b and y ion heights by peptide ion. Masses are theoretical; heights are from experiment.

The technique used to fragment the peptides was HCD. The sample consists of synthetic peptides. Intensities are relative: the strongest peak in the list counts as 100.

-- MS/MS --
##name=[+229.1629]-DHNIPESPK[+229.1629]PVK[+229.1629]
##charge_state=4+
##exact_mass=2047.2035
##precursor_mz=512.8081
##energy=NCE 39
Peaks
- 241.632 ... 22 = b2^2+
- 286.702 ... 3 = y3^2+
- 298.653 ... 100 = b3^2+
- 345.197 ... 15 = b1
- 355.195 ... 5 = b4^2+
- 376.276 ... 14 = y1
- 447.283 ... 2 = y8^3+
- 465.331 ... 5 = y4^2+
- 475.344 ... 3 = y2
- 482.256 ... 57 = b2
- 513.857 ... 43 = y5^2+
- 557.373 ... 46 = y6^2+
- 572.397 ... 34 = y3
- 596.299 ... 45 = b3
- 621.895 ... 17 = y7^2+
- 670.421 ... 75 = y8^2+
- 709.383 ... 9 = b4
- 1026.708 ... 1 = y5

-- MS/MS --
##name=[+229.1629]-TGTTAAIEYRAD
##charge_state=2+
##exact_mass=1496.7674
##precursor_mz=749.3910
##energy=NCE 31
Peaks
- 205.082 ... 3 = y2
- 331.218 ... 21 = b1
- 361.183 ... 3 = y3
- 388.239 ... 6 = b2
- 489.287 ... 8 = b3
- 524.246 ... 100 = y4
- 590.335 ... 13 = b4
- 647.354 ... 66 = b10^2+
- 653.289 ... 7 = y5
- 661.372 ... 26 = b5
- 682.872 ... 33 = b11^2+
- 732.409 ... 46 = b6
- 766.373 ... 4 = y6
- 837.410 ... 8 = y7
- 845.493 ... 34 = b7
- 908.447 ... 6 = y8
- 974.536 ... 64 = b8
- 1009.495 ... 7 = y9
- 1110.543 ... 5 = y10
- 1137.599 ... 4 = b9
- 1167.564 ... 19 = y11

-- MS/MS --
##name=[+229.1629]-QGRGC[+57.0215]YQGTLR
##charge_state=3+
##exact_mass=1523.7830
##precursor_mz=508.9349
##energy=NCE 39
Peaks
- 175.119 ... 100 = y1
- 286.179 ... 12 = b3^2+
- 288.203 ... 7 = y2
- 314.690 ... 7 = b4^2+
- 358.229 ... 10 = b1
- 389.251 ... 5 = y3
- 394.705 ... 6 = b5^2+
- 415.250 ... 10 = b2
- 446.272 ... 47 = y4
- 476.237 ... 8 = b6^2+
- 540.266 ... 21 = b7^2+
- 568.777 ... 44 = b8^2+
- 574.331 ... 35 = y5
- 584.288 ... 21 = y10^2+
- 619.301 ... 69 = b9^2+
- 628.373 ... 5 = b4
- 675.843 ... 33 = b10^2+
- 737.394 ... 21 = y6
- 954.446 ... 19 = y8

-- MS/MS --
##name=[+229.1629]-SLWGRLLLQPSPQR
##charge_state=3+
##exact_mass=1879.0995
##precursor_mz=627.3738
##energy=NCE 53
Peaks
- 175.119 ... 100 = y1
- 244.135 ... 13 = y4^2+
- 303.178 ... 7 = y2
- 317.202 ... 77 = b1
- 400.230 ... 33 = y3
- 415.248 ... 44 = b5^2+
- 430.286 ... 89 = b2
- 471.790 ... 20 = b6^2+
- 487.262 ... 14 = y4
- 528.332 ... 46 = b7^2+
- 584.315 ... 50 = y5
- 584.874 ... 23 = b8^2+
- 616.366 ... 39 = b3
- 648.903 ... 20 = b9^2+
- 673.387 ... 25 = b4
- 712.374 ... 6 = y6
- 825.458 ... 15 = y7
- 829.488 ... 4 = b5
- 938.542 ... 9 = y8
- 1051.626 ... 6 = y9
- 1055.656 ... 5 = b7

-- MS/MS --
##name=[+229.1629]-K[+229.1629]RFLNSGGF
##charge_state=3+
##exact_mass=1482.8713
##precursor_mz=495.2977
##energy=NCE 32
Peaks
- 166.086 ... 57 = y1
- 223.108 ... 28 = y2
- 280.129 ... 3 = y3
- 294.218 ... 1 = b1^2+
- 367.161 ... 1 = y4
- 372.268 ... 3 = b2^2+
- 445.802 ... 2 = b3^2+
- 502.344 ... 6 = b4^2+
- 559.366 ... 20 = b5^2+
- 602.882 ... 16 = b6^2+
- 631.393 ... 62 = b7^2+
- 659.903 ... 100 = b8^2+
- 897.458 ... 1 = y8

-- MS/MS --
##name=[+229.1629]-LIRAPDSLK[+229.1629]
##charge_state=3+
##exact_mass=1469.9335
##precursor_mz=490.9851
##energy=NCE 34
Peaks
- 306.723 ... 18 = b3^2+
- 342.242 ... 5 = b4^2+
- 343.254 ... 7 = b1
- 376.276 ... 21 = y1
- 394.739 ... 7 = y5^2+
- 430.258 ... 2 = y6^2+
- 448.282 ... 100 = b6^2+
- 456.338 ... 5 = b2
- 489.360 ... 10 = y2
- 491.798 ... 5 = b7^2+
- 548.340 ... 2 = b8^2+
- 564.851 ... 5 = y8^2+
- 576.392 ... 43 = y3
- 691.419 ... 5 = y4
- 788.472 ... 6 = y5
- 859.509 ... 2 = y6